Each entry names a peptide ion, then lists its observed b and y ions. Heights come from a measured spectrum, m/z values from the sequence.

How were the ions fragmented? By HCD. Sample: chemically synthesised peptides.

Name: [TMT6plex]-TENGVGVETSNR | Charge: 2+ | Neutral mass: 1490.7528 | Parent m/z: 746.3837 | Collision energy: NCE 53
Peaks
175.119 | 1.000 y1
289.162 | 0.140 y2
331.218 | 0.450 b1
376.194 | 0.130 y3
460.260 | 0.470 b2
477.242 | 0.200 y4
574.303 | 0.400 b3
606.284 | 0.040 y5
631.325 | 0.790 b4
730.393 | 0.230 b5
762.374 | 0.050 y7
787.415 | 0.360 b6
886.483 | 0.030 b7
918.464 | 0.020 y9
1015.526 | 0.020 b8
$$$$

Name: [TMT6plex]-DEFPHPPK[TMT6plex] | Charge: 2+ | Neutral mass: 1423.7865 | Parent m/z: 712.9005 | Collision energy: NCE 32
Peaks
345.197 | 0.120 b1
354.224 | 0.010 y4++
376.276 | 0.290 y1
402.750 | 0.030 y5++
428.214 | 0.030 b5++
473.328 | 0.160 y2
474.240 | 0.220 b2
476.284 | 0.020 y6++
540.806 | 0.030 y7++
570.381 | 1.000 y3
621.308 | 0.380 b3
707.440 | 0.060 y4
718.361 | 0.090 b4
804.493 | 0.170 y5
855.420 | 0.530 b5
951.561 | 0.040 y6
1080.604 | 0.050 y7
$$$$

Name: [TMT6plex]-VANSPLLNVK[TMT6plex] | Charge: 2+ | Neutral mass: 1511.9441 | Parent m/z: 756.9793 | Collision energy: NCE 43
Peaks
329.239 | 1.000 b1
376.276 | 0.830 y1
400.276 | 0.560 b2
475.344 | 0.370 y2
514.319 | 0.670 b3
557.345 | 0.010 y8++
589.387 | 0.430 y3
601.351 | 0.530 b4
698.403 | 0.050 b5
702.471 | 0.250 y4
811.488 | 0.290 b6
815.555 | 0.050 y5
912.608 | 0.240 y6
924.572 | 0.120 b7
999.640 | 0.060 y7
1038.615 | 0.120 b8
1113.683 | 0.030 y8
1137.683 | 0.040 b9
1184.720 | 0.070 y9
$$$$

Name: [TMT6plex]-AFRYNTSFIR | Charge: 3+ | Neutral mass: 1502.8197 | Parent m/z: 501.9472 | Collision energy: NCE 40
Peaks
175.119 | 1.000 y1
288.203 | 0.140 y2
301.207 | 0.370 b1
302.692 | 0.150 b3++
384.224 | 0.020 b4++
435.271 | 0.200 y3
441.245 | 0.080 b5++
448.276 | 0.280 b2
491.769 | 0.100 b6++
522.303 | 0.330 y4
528.783 | 0.020 y8++
535.285 | 0.370 b7++
602.317 | 0.060 y9++
604.377 | 0.010 b3
608.819 | 0.150 b8++
623.351 | 0.240 y5
665.361 | 0.080 b9++
737.394 | 0.250 y6
767.440 | 0.020 b4
900.457 | 0.270 y7
1069.563 | 0.070 b7
1216.631 | 0.020 b8
$$$$

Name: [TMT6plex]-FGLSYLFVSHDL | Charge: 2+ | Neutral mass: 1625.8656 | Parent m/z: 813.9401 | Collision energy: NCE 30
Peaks
377.239 | 0.172 b1
384.188 | 0.768 y3
434.260 | 0.061 b2
471.220 | 0.838 y4
547.344 | 0.192 b3
570.288 | 0.212 y5
634.376 | 0.192 b4
690.879 | 0.151 b10++
717.357 | 0.121 y6
748.393 | 1.000 b11++
797.440 | 0.505 b5
910.524 | 0.899 b6
1057.592 | 0.727 b7
1156.660 | 0.697 b8
1243.692 | 0.414 b9
$$$$

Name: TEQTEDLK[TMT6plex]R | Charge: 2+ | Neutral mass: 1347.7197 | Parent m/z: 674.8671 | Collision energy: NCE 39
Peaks
175.119 | 1.000 y1
231.098 | 0.380 b2
359.156 | 0.130 b3
380.748 | 0.260 y4++
445.269 | 0.060 y5++
460.204 | 0.050 b4
495.793 | 0.070 y6++
532.377 | 0.040 y2
559.822 | 0.260 y7++
589.246 | 0.030 b5
624.343 | 0.130 y8++
645.461 | 0.180 y3
704.273 | 0.040 b6
760.488 | 0.100 y4
889.530 | 0.110 y5
990.578 | 0.180 y6
1118.637 | 0.080 y7
$$$$

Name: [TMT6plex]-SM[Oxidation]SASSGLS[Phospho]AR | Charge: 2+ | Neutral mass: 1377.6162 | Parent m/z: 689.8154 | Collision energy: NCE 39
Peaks
175.119 | 1.000 y1
246.156 | 0.540 y2
317.202 | 0.390 b1
464.238 | 0.050 b2
551.270 | 0.050 b3
622.307 | 0.080 b4
709.339 | 0.080 b5
796.371 | 0.090 b6
853.392 | 0.110 b7
$$$$

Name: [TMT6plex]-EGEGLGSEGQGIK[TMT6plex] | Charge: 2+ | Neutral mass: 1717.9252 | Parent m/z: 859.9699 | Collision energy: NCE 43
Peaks
359.213 | 0.710 b1
376.276 | 1.000 y1
416.234 | 0.300 b2
489.360 | 0.130 y2
545.277 | 0.480 b3
546.381 | 0.310 y3
602.298 | 0.490 b4
674.440 | 0.050 y4
715.382 | 0.190 b5
731.461 | 0.170 y5
772.404 | 0.150 b6
859.436 | 0.110 b7
947.536 | 0.030 y7
988.478 | 0.080 b8
1004.557 | 0.060 y8
1045.500 | 0.060 b9
1173.558 | 0.040 b10
1230.580 | 0.030 b11
$$$$

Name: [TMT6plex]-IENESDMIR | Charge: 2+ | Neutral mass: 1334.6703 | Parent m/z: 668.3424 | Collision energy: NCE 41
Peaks
175.119 | 0.900 y1
288.203 | 0.100 y2
343.254 | 0.310 b1
419.243 | 0.880 y3
472.297 | 0.290 b2
534.270 | 0.060 y4
586.340 | 0.260 b3
621.302 | 0.220 y5
715.382 | 0.190 b4
750.345 | 0.050 y6
802.414 | 0.080 b5
864.388 | 0.160 y7
917.441 | 1.000 b6
993.431 | 0.150 y8
1048.482 | 0.110 b7
$$$$

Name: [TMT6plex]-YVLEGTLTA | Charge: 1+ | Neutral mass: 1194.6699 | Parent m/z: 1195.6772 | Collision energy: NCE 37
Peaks
191.103 | 0.010 y2
393.234 | 1.000 b1
492.302 | 0.800 b2
605.386 | 0.370 b3
734.429 | 0.270 b4
791.450 | 0.190 b5
892.498 | 0.140 b6
1005.582 | 0.030 b7
1106.630 | 0.010 b8
$$$$